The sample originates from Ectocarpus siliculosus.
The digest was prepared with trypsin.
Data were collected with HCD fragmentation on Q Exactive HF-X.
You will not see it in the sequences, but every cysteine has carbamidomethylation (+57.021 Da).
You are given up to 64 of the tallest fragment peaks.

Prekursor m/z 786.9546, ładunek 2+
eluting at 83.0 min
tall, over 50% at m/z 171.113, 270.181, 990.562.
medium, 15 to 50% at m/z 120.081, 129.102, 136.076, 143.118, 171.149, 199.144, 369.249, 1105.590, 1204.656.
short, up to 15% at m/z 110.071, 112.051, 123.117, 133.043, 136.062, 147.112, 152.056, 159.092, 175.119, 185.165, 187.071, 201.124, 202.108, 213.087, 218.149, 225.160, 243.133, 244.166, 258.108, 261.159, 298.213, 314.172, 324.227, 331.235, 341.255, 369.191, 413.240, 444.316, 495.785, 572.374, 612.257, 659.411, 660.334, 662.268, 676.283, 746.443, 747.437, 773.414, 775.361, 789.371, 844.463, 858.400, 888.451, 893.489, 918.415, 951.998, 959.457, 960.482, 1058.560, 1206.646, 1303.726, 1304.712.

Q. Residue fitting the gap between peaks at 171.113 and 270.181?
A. The separation is 99.068, consistent with valine (V) at residue mass 99.068.

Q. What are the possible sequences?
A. {"AVVVVDPFSSGALLAK": "99%"}

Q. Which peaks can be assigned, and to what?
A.
m/z 120.081: immonium F
m/z 129.102: y1-H2O
m/z 143.118: a2
m/z 147.112: y1
m/z 171.113: b2
m/z 171.149: internal VV-CO
m/z 199.144: internal VV
m/z 201.124: y2-NH3
m/z 213.087: internal DP
m/z 218.149: y2
m/z 270.181: b3
m/z 298.213: internal VVV
m/z 314.172: internal VVD
m/z 331.235: y3
m/z 341.255: a4
m/z 369.249: b4
m/z 413.240: internal VVVD
m/z 444.316: y4
m/z 495.785: y10^2
m/z 572.374: y6
m/z 659.411: y7
m/z 746.443: y8
m/z 990.562: y10
m/z 1058.560: b11
m/z 1105.590: y11
m/z 1204.656: y12
m/z 1303.726: y13

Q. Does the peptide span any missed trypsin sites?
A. Zero missed sites.

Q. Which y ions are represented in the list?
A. y1, y2, y3, y4, y6, y7, y8, y10, y11, y12 and y13.

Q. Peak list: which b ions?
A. b2, b3, b4 and b11.

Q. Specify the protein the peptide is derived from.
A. ATP-grasp domain-containing protein (Esi_0332_0013, D7FXU1), residues 148 to 163.